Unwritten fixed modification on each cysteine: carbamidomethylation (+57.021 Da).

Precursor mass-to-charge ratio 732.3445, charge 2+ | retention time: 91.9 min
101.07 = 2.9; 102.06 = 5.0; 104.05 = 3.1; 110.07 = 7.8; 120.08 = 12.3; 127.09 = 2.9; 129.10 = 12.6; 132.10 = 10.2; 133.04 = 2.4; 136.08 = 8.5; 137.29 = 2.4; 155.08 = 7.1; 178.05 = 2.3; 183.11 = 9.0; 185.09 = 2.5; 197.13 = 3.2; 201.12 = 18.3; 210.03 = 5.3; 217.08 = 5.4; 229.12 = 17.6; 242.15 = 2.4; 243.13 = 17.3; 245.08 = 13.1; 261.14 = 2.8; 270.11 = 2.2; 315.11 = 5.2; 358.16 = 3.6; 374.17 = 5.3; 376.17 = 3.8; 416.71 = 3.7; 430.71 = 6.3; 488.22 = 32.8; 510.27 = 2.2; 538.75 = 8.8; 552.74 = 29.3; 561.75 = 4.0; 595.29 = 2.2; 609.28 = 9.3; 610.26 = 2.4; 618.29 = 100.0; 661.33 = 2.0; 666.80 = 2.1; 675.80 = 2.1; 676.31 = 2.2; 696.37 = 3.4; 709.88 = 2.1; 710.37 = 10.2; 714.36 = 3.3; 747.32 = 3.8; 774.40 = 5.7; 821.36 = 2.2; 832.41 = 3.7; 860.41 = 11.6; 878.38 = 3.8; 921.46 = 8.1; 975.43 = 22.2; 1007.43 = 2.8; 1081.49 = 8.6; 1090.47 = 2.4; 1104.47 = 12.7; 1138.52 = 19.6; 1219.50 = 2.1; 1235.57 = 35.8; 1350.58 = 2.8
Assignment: IDPGCFREIDEL 0.99
Modified residues: only the fixed ones | Chemical formula: C63H98N16O22S | Calculated monoisotopic mass: 1462.6762 Da | Intensity explained: 67% | Bond coverage: 11 of 11 | Protein match: Ribosome maturation protein SBDS (SBDS, Q9Y3A5) | Position in protein: 212-223 | Precursor neutral mass: 1462.674 Da | Order not shown by the fragments: none
Labelled peaks: 102.06 [imm(E)] | 120.08 [imm(F)] | 127.09 [int. PG-CO] | 132.10 [y1] | 133.04 [imm(C(cam))] | 155.08 [int. PG] | 201.12 [a2] | 217.08 [int. DE-CO] | 229.12 [b2] | 243.13 [y2-H2O] | 245.08 [int. DE] | 261.14 [y2] | 270.11 [int. DPG] | 315.11 [int. PGC] | 358.16 [y3-H2O] | 376.17 [y3] | 488.22 [b8(2+)] | 609.28 [y10-H2O(2+)] | 618.29 [y5] | 666.80 [b11(2+)] | 675.80 [y11(2+)] | 676.31 [y11(2+) M+1] | 747.32 [int. PGCFRE] | 774.40 [y6] | 921.46 [y7] | 975.43 [b8] | 1081.49 [y8] | 1138.52 [y9] | 1235.57 [y10]

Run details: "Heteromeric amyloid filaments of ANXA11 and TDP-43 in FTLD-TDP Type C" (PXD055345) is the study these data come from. This one is from Homo sapiens. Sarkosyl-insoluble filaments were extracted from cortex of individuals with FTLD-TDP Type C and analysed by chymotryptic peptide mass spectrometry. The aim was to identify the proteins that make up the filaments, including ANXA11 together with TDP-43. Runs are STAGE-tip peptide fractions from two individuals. Sample details: material: prefrontal cortex, sarkosyl-insoluble filament extract; clinical group: FTLD-TDP type C; extract: sarkosyl-insoluble, chymotrypsin digest; fraction: 1. The proteins were cleaved with chymotrypsin. Run on Q Exactive Plus, fragmented with HCD.